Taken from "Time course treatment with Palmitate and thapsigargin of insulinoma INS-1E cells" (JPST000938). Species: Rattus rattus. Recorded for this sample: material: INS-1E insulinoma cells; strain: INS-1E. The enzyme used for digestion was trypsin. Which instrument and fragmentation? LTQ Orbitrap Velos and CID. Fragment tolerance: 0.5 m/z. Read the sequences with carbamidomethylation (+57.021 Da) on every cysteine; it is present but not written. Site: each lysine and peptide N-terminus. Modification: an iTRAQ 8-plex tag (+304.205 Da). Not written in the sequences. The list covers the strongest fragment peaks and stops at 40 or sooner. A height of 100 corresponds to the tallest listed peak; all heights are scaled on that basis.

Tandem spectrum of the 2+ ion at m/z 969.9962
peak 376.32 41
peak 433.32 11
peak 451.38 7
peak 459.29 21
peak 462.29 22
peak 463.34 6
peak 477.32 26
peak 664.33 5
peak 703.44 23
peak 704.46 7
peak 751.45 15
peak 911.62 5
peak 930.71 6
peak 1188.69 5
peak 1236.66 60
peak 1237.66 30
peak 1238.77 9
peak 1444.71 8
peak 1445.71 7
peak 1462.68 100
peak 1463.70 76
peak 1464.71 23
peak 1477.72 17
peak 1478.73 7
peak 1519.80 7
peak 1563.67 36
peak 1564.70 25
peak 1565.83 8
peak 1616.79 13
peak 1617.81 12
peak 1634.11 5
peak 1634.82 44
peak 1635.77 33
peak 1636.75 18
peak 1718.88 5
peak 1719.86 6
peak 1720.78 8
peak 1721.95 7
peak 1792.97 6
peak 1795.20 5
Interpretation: ATPEPSSTLSSDTVSR - high
Molecular formula: C73[13C]7H135N22[15N]O32
Error: -3.6 ppm
Backbone bonds with an ion: 6 of 15
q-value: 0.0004
Protein: Coronin-1A (Coro1a, Q91ZN1)
Observed mass: 1937.978 Da
Annotation: 376.32 = b1; 459.29 = b2-H2O; 462.29 = y4; 463.34 = y4+i; 477.32 = b2; 664.33 = y6; 703.44 = b4; 704.46 = b4+i; 751.45 = y7; 1188.69 = b9; 1236.66 = y12; 1237.66 = y12+i; 1444.71 = y14-H2O; 1462.68 = y14; 1463.70 = y14+i; 1477.72 = b12; 1478.73 = b12+i; 1563.67 = y15; 1564.70 = y15+i